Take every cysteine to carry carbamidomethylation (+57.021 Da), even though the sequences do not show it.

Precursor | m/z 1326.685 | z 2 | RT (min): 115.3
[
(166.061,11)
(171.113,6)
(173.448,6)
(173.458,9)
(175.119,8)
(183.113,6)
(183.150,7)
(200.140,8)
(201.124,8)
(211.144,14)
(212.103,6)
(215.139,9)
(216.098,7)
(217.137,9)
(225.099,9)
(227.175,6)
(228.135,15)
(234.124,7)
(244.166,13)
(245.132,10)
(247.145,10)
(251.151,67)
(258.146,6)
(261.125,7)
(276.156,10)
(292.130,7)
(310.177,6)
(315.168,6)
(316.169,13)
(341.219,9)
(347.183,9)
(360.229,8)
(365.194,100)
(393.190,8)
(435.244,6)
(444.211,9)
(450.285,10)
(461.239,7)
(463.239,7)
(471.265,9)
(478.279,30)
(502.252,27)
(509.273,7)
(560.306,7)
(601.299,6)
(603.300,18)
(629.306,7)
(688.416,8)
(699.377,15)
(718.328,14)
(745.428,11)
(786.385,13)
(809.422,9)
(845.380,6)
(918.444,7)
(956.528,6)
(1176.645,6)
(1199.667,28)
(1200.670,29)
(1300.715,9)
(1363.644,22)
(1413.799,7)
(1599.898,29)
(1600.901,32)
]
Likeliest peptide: IHNIPLIM[Oxidation]IDIPFSNTVDTPEEK
Confidence in the match: 0.99
PTMs: oxidation on M8 | Chemical formula: C119H190N28O38S | Calculated mass: 2651.3517 Da | Protein match: R-phenyllactate dehydratase, medium subunit (fldB, D5RC20) | Species: Fusobacterium nucleatum | Measured neutral mass: 2651.355 Da
Identified fragments: 276.156 (y_2) | 502.252 (y_4) | 603.300 (y_5) | 718.328 (y_6) | 918.444 (y_8) | 1363.644 (y_12) | 251.151 (b_2) | 365.194 (b_3) | 478.279 (b_4) | 688.416 (b_6) | 1176.645 (b_10) | 258.146 (y_2-18) | 347.183 (b_3-18) | 450.285 (a_4) | 315.168 (int. NTV) | 471.265 (int. PLIM[Oxidation]) | 699.377 (int. PLIM[Oxidation]ID)

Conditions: Taxon: Fusobacterium nucleatum subsp. nucleatum ATCC 23726. Sample details: strain: ATCC 23726; material: cells; genome: NZ_CP028109.1. For digestion, trypsin was used. Fragmentation was carried out by HCD, with Orbitrap Fusion as the instrument.